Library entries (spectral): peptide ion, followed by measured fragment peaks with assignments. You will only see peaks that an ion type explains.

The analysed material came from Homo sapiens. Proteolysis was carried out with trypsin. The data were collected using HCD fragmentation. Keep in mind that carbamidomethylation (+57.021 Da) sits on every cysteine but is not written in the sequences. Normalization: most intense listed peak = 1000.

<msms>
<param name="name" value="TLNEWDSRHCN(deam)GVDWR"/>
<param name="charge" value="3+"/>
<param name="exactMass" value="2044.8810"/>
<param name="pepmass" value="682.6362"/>
<mzs>102.055 110.072 133.043 159.091 175.119 187.144 215.139 216.097 226.082 228.134 244.093 329.183 361.198 458.224 611.254 632.313 644.284 676.954 677.290 701.793 747.341 794.838 843.351 859.356 907.369 907.866 916.381</mzs>
<intensities>264 167 46 87 137 1000 266 53 40 58 83 64 907 42 75 155 155 46 88 84 41 171 159 101 39 69 413</intensities>
<label>"imm E" "imm H" "imm C(cam)" "imm W" "y1" "a2" "b2" "int. NE-28" "int. NE-18" "int. LN" "int. NE" "b3" "y2" "b4" "y14^3" "y5" "y10^2" "p-17^3" "p-17^3 iso1" "y11^2" "y6" "y12^2" "b14^2" "y13^2" "y7" "y14-17^2" "y14^2"</label>
</msms>
Conf.: almost certain, 99%

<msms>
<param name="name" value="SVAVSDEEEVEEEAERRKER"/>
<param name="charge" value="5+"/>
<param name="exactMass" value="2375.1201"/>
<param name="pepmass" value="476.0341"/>
<mzs>102.055 159.113 175.119 187.107 258.145 329.216 357.213 372.731 401.545 444.561 520.597 563.610 606.624 644.967 645.297 657.826 658.323 673.978 715.874</mzs>
<intensities>921 1000 205 452 484 105 134 99 210 439 855 618 275 98 155 105 108 835 103</intensities>
<label>"imm E" "a2" "y1" "b2" "b3" "a4" "b4" "y5^2" "y9^3" "y10^3" "y12^3" "y13^3" "y14^3" "y15^3" "y15^3 iso1" "y10-17^2" "y10-17^2 iso1" "y16^3" "y11^2"</label>
</msms>
Conf.: almost certain, 99%

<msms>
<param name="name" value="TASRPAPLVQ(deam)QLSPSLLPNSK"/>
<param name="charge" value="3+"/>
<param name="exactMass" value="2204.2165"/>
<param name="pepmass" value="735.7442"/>
<mzs>129.102 185.091 201.122 229.117 234.143 258.108 280.163 298.174 341.186 357.174 397.728 416.222 428.252 445.239 447.264 511.784 558.324 575.812 584.313 632.356 632.859 671.405 675.866 758.437 766.452 794.450 855.489 865.522 893.517 942.521 1022.558 1055.603 1150.620 1263.700 1350.737 1351.733</mzs>
<intensities>61 61 78 60 68 110 66 63 82 55 109 78 247 1000 206 186 204 158 176 110 132 77 70 120 104 497 819 86 555 571 357 129 208 82 95 110</intensities>
<label>"y1-18" "int. SP" "int. LS" "int. VQ(deam)" "y2" "int. Q(deam)Q" "int. LSP-18" "int. LSP" "b7^2" "int. VQ(deam)Q" "b8^2" "b4" "y8^2" "y4" "b9^2" "b10^2" "y5" "b11^2" "b6" "b12^2" "b12^2 iso1" "y6" "b13^2" "y7" "a8" "b8" "y8" "a9" "b9" "y9" "b10" "y10" "b11" "b12" "b13" "b13 iso1"</label>
</msms>
Conf.: almost certain, 99%

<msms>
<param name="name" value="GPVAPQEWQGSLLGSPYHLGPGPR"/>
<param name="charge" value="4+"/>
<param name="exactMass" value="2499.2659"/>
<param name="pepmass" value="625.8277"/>
<mzs>110.072 127.088 155.083 159.093 171.114 226.120 226.156 236.141 240.136 254.152 258.147 297.194 315.146 325.189 355.164 367.212 398.184 426.250 448.745 483.271 497.271 511.270 531.781 540.787 541.240 550.303 560.292 569.298 596.356 616.835 669.304 679.346 682.383 725.899 726.042 733.416 745.404 754.409 809.434 809.929 865.427 896.479 993.531 1080.567 1119.535 1137.583 1250.655</mzs>
<intensities>120 173 365 518 71 367 153 93 210 394 144 328 81 554 354 329 106 224 61 991 894 75 74 302 100 131 462 1000 625 134 183 345 195 101 86 491 123 416 64 147 194 191 664 115 220 501 139</intensities>
<label>"imm H" "a2" "b2" "imm W" "int. VA" "int. PQ" "a3" "b3-18" "int. GSL-18" "b3" "int. GSL" "a4" "int. WQ" "b4" "int. PQE" "y7^2" "int. PYH" "y4" "y8^2" "y5" "y9^2" "int. PYHL" "y10-18^2" "y10^2" "int. PQEW" "b6" "y11-18^2" "y11^2" "y6" "y12-18^2" "int. PQEWQ" "b7" "y13^2" "y14^2" "y20^3" "y7" "y15-18^2" "y15^2" "y16-18^2" "y16-17^2" "b8" "y8" "y9" "y10" "b11-18" "y11" "p^2"</label>
</msms>
Conf.: almost certain, 99%

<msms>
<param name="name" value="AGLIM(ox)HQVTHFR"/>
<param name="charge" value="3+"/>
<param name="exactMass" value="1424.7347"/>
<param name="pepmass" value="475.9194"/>
<mzs>110.072 120.081 129.066 175.120 201.124 242.151 266.124 285.102 322.188 459.246 536.267 560.295 659.362 787.428 924.485</mzs>
<intensities>1000 126 137 828 97 417 142 126 483 634 100 795 834 871 154</intensities>
<label>"imm H" "imm F" "b2" "y1" "int. VT" "b3" "int. HQ" "int. M(ox)H" "y2" "y3" "y8^2" "y4" "y5" "y6" "y7"</label>
</msms>
Conf.: almost certain, 99%